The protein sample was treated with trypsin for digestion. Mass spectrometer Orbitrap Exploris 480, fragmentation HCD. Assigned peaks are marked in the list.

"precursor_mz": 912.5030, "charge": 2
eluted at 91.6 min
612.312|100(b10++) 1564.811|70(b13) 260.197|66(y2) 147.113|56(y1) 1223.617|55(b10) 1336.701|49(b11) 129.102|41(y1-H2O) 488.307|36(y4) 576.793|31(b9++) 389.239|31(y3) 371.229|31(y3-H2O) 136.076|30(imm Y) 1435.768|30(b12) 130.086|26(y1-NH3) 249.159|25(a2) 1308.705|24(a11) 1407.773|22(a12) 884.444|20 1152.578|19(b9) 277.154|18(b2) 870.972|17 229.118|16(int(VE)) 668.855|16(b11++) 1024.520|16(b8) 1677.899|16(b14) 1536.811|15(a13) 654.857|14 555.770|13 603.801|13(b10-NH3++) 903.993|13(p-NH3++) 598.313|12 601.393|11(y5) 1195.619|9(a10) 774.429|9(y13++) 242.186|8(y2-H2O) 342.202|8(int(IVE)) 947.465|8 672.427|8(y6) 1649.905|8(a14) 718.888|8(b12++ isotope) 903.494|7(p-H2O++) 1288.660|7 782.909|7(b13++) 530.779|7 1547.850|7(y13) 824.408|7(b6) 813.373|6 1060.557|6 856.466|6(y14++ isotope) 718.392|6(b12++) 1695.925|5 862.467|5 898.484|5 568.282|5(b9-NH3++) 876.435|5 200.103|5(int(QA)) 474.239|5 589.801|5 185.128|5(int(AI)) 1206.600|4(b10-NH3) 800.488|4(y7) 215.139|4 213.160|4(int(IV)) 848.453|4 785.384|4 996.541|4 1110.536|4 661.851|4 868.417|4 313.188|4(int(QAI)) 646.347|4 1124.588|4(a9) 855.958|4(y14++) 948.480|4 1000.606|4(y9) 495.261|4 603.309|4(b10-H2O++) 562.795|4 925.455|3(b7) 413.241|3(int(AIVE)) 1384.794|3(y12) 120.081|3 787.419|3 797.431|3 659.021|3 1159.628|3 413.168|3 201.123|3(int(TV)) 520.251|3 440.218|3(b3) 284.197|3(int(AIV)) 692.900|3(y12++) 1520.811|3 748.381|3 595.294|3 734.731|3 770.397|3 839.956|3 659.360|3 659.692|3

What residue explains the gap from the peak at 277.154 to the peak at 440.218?
Delta = 163.064; match: tyrosine (Y) (residue mass 163.063).

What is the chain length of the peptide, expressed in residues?
The peptide is 15 residues long.

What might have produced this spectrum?
LYYNNRTVQAIVELK
How sure: high

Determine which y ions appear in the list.
y1, y2, y3, y4, y5, y6, y7, y9, y12, y13 and y14.

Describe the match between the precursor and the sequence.
The theoretical value, m/z 912.5043, yields a relative error of -1.5 ppm.

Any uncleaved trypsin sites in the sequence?
1 missed, following R6.

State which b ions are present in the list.
b2, b3, b6, b7, b8, b9, b10, b11, b12, b13 and b14.